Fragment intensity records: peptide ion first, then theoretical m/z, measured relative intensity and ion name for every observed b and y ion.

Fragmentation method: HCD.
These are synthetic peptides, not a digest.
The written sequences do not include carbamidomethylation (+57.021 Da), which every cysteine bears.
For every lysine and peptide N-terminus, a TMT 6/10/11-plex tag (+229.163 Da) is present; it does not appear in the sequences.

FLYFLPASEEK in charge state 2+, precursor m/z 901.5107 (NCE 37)
376.276: 0.43 [y1]
377.239: 1.00 [b1]
445.245: 0.02 [y6++]
490.323: 0.79 [b2]
505.318: 0.25 [y2]
634.361: 0.08 [y3]
653.386: 0.73 [b3]
721.393: 0.16 [y4]
792.430: 0.07 [y5]
800.454: 0.60 [b4]
889.483: 0.83 [y6]
913.539: 0.29 [b5]
1002.567: 0.16 [y7]
1081.628: 0.02 [b7]
1149.635: 0.12 [y8]
1297.703: 0.01 [b9]
1312.699: 0.10 [y9]
1425.783: 0.05 [y10]

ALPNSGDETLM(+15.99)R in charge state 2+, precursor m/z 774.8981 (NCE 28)
175.119: 0.14 [y1]
301.207: 0.44 [b1]
322.154: 0.01 [y2]
414.291: 1.00 [b2]
536.286: 0.09 [y4]
568.256: 0.03 [y10++]
624.798: 0.03 [y11++]
625.387: 0.06 [b4]
665.329: 0.24 [y5]
712.419: 0.04 [b5]
837.377: 0.02 [y7]
884.468: 0.31 [b7]
924.409: 0.01 [y8]
1013.510: 0.08 [b8]
1038.452: 0.01 [y9]
1114.558: 0.05 [b9]
1135.505: 0.31 [y10]
1227.642: 0.05 [b10]
1248.589: 0.06 [y11]
1374.677: 0.03 [b11]

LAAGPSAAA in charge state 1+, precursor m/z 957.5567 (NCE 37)
343.254: 0.86 [b1]
414.291: 1.00 [b2]
416.214: 0.06 [y5]
485.328: 0.67 [b3]
542.350: 0.54 [b4]
639.403: 0.03 [b5]
726.435: 0.28 [b6]
797.472: 0.16 [b7]
868.509: 0.09 [b8]

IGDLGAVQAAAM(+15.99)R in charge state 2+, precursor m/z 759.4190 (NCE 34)
175.119: 0.22 [y1]
343.254: 0.33 [b1]
515.303: 1.00 [b3]
685.408: 0.11 [b5]
756.445: 0.22 [b6]
855.514: 0.11 [b7]